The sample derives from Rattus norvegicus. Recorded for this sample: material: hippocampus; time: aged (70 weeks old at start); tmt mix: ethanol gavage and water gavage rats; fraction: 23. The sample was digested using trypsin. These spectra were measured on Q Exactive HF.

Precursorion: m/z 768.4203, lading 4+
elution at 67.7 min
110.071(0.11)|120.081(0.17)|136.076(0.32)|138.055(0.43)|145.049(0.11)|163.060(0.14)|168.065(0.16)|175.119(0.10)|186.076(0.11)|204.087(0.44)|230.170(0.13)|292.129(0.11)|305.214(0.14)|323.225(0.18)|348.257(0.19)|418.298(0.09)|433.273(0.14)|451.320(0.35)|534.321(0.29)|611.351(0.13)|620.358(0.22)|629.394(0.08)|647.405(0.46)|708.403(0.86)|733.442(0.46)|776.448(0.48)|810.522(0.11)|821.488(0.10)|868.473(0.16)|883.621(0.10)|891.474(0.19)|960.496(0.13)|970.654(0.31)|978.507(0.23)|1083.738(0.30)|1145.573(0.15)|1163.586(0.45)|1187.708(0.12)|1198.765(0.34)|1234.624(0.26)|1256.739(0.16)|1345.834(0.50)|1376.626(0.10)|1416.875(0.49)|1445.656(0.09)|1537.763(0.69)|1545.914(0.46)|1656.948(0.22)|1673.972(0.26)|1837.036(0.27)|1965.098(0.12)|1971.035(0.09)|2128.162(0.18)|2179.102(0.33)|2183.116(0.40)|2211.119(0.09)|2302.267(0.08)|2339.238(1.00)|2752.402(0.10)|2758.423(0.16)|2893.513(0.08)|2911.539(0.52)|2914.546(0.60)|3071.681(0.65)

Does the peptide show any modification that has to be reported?
Yes, list a TMTpro tag on the N-terminus, deamidation on N5, a TMTpro tag on K18 and a TMTpro tag on K19.

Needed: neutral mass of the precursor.
It comes to 3069.652 Da, via (m/z − 1.00728) × 4.

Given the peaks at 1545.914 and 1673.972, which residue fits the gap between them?
The residue mass of glutamine (Q) is 128.059, which matches the gap of 128.058.

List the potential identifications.
[TMTpro]-QTIEN[Deamidated]SQGAYQEAFDISK[TMTpro]K[TMTpro] (prob. 99%)

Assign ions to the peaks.
120.081: Imm-F; 136.076: Imm-Y; 292.129: internal-YQ; 305.214: cleaved tag; 433.273: b(1); 451.320: y(1); 534.321: b(2); 629.394: b(3)-H2O; 647.405: b(3); 776.448: b(4); 883.621: y(2); 891.474: b(5); 960.496: b(6)-H2O; 970.654: y(3); 978.507: b(6); 1083.738: y(4); 1145.573: b(8)-H2O; 1163.586: b(8); 1198.765: y(5); 1234.624: b(9); 1345.834: y(6); 1416.875: y(7); 1545.914: y(8); 1656.948: y(9)-NH3; 1673.972: y(9); 1837.036: y(10); 1965.098: y(12)

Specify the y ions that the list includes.
y1, y2, y3, y4, y5, y6, y7, y8, y9, y10 and y12.

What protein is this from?
14-3-3 protein theta (Ywhaq, P68255), residues 140 to 158.

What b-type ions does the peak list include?
b1, b2, b3, b4, b5, b6, b8 and b9.